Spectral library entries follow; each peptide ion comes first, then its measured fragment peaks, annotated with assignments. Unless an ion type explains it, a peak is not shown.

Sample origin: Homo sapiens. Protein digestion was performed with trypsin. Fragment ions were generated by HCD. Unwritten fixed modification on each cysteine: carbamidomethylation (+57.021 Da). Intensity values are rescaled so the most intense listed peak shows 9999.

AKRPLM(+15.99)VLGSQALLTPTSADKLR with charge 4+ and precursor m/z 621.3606
> 101.072 1006 <imm. Q>
> 175.119 1138 <y1>
> 200.140 818 <b2>
> 344.157 990 <internal GSQA>
> 406.745 866 <b7^2>
> 416.299 1245 <y3>
> 444.252 3061 <y8^2>
> 463.287 1283 <b8^2>
> 494.773 1343 <y9^2>
> 599.346 1608 <b11^2>
> 634.864 4474 <b12^2>
> 689.399 1972 <y6>
> 691.406 1834 <b13^2>
> 713.415 797 <b6>
> 790.444 1674 <y7>
> 812.482 1186 <b7>
> 887.497 9999 <y8>
> 988.544 3102 <y9>
> 1101.630 1953 <y10>
Confidence: 0.98

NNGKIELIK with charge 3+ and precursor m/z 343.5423
> 129.103 9520 <y1-18>
> 130.087 4483 <y1-17>
> 147.113 9999 <y1>
> 212.067 901 <b2-17>
> 242.187 814 <y2-18>
> 260.198 6143 <y2>
> 337.866 1258 <precursor-17^3>
> 356.219 2036 <internal IEL>
> 373.282 5013 <y3>
> 400.766 5057 <y7^2>
> 449.275 1887 <y8-17^2>
> 457.791 990 <y8^2>
> 484.316 4623 <y4-18>
> 502.324 3387 <y4>
> 615.409 7107 <y5>
Confidence: 0.99

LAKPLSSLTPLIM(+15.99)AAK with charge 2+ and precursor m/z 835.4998
> 129.103 9999 <y1-18>
> 130.087 343 <y1-17>
> 147.113 690 <y1>
> 157.134 371 <a2>
> 185.129 337 <b2>
> 200.140 1395 <y2-18>
> 201.124 640 <y2-17>
> 218.152 300 <y2>
> 298.175 403 <internal PLS>
> 313.224 457 <b3>
> 436.225 476 <y4>
> 523.361 415 <b5>
> 679.397 640 <y13^2>
> 695.448 762 <y7-64>
> 711.445 431 <y14-64^2>
> 711.944 469 <y14-64^2+i>
> 743.443 898 <y14^2>
> 759.446 1721 <y7>
> 796.497 408 <y8-64>
> 803.506 482 <precursor-64^2>
> 810.511 305 <b8>
> 860.494 1001 <y8>
> 1060.612 620 <y10>
> 1083.645 516 <y11-64>
> 1147.645 1115 <y11>
> 1260.732 276 <y12>
> 1293.783 1734 <y13-64>
> 1357.779 2856 <y13>
Confidence: 0.99

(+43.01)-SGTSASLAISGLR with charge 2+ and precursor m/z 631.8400
> 131.046 1763 <b1>
> 131.082 1607 <internal GT-28>
> 145.061 1274 <internal SG>
> 158.093 1658 <y1-17>
> 159.077 2055 <internal GT>
> 170.056 3091 <b2-18>
> 171.113 1218 <internal GL>
> 175.119 9576 <y1>
> 201.124 1300 <internal SL>
> 261.121 1702 <a3>
> 271.103 3037 <b3-18>
> 271.178 1304 <y2-17>
> 289.114 3037 <b3>
> 345.224 2721 <y3>
> 358.135 4382 <b4-18>
> 415.228 1397 <y4-17>
> 429.173 2500 <b5-18>
> 432.258 5026 <y4>
> 516.206 1460 <b6-18>
> 545.341 5214 <y5>
> 616.379 9999 <y6>
> 718.340 3282 <b8>
> 729.460 4452 <y7>
> 816.497 9845 <y8>
> 887.534 5765 <y9>
> 974.561 5983 <y10>
Confidence: 0.99